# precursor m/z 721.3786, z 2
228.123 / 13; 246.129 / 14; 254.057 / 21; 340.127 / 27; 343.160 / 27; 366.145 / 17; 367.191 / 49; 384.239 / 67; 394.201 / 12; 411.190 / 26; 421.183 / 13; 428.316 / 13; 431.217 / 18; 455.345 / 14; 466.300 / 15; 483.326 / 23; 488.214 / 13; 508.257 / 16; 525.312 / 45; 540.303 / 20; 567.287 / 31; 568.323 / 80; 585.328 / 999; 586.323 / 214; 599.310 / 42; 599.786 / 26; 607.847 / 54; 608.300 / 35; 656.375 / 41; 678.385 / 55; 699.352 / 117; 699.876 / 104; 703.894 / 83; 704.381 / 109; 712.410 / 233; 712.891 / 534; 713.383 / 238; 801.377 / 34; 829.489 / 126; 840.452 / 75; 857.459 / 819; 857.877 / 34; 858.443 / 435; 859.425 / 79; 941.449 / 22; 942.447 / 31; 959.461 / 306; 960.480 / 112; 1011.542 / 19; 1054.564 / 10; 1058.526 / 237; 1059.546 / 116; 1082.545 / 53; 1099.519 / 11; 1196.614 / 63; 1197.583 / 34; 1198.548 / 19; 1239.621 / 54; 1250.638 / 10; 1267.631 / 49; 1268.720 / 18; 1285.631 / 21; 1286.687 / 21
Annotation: 585.328 y6 | 801.377 y8 | 858.443 y9 | 959.461 y10 | 1058.526 y11 | 384.239 b3 | 483.326 b4 | 857.459 b8 | 1011.542 b10 | 1082.545 b11 | 1196.614 b12 | 1267.631 b13 | 343.160 y3-NH3 | 421.183 y9-NH3²⁺ | 941.449 y10-H2O | 942.447 y10-NH3 | 1197.583 y12-NH3 | 599.310 y12-NH3²⁺ | 466.300 b4-NH3 | 840.452 b8-NH3 | 1250.638 b13-NH3 | 1054.564 a11 | 712.891 precursor-NH3²⁺ | 586.323 y6 iso1 | 713.383 precursor-NH3²⁺ iso1 | 960.480 y10 iso1 | 1059.546 y11 iso1
Top hit: INRVTGSEPGANAR 99%
Modified residues: none
Elemental formula: C58H100N22O21
Calculated monoisotopic mass: 1440.7433 Da
Precursor error: -0.5 ppm
Bond coverage: 9 of 13
Protein's organism: Acidithiobacillus caldus
Precursor neutral mass: 1440.743 Da

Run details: Taxon: Acidithiobacillus caldus. Experimental condition: material: planktonic cells. The peptides come from proteins digested with trypsin. Instrument of acquisition: LTQ Orbitrap Elite. The peak lists were processed by MaxQuant, which moves fragments of known charge to their 1+ m/z.